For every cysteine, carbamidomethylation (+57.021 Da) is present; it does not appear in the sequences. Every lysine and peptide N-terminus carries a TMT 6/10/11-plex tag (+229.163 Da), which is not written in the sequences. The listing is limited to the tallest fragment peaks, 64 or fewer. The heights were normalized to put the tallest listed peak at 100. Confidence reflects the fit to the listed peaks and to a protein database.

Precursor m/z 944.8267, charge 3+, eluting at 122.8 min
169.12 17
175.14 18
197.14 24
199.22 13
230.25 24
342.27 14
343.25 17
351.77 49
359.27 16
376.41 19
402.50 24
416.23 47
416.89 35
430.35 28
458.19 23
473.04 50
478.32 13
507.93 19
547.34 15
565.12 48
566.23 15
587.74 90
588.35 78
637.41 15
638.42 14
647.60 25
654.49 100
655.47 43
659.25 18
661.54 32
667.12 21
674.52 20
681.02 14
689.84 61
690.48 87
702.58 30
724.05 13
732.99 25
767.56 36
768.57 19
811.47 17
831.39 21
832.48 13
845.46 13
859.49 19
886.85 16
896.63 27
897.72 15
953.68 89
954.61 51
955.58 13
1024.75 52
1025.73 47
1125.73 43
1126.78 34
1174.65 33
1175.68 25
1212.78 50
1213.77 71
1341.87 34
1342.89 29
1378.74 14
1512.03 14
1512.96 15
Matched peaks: y1 +R 175.14, y3 +AI 359.27, y6 +PVV 654.49, y7 +I 767.56, y8 +E 896.63, y9 +G 953.68, y10 +A 1024.75, y11 +T 1125.73, y12 +S 1212.78, y13 +E 1341.87, y15 +GL 1512.03, b2 +TF 478.32, b4 +SH 702.58, b4^2 351.77, b5 +E 831.39, b5^2 416.23, b6^2 +L 473.04, b8 +S[Formyl]D 1174.65, b8^2 587.74, b9^2 +F 661.54, b10 +G 1378.74, b10^2 689.84, y3-NH3 342.27, y6-NH3 637.41, b3-H2O 547.34, b13-H2O^2 845.46, y6 iso1 655.47, y7 iso1 768.57, b5 iso1 832.48, y8 iso1 897.72, y9 iso1 954.61, y11 iso1 1126.78, b8 iso1 1175.68, y13 iso1 1342.89, y15 iso1 1512.96
Peptide call: TFSHELS[Formyl]DFGLESTAGEIPVVAIR (85%)
Modified residues: formylation on S7
Molecular formula: C124[13C]4H199N30[15N]O41
Calculated mass: 2831.4544 Da
Precursor error: +1.4 ppm
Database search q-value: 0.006
Observed mass: 2831.458 Da
Stretches of unproven order: T1-F2, S3-H4, S7-D8, P19-V21, A22-I23

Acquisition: Derived from Homo sapiens. The digesting enzyme was trypsin. Acquisition details: instrument Orbitrap Fusion, fragmentation HCD. MS2 resolution: low (0.5 m/z tolerance).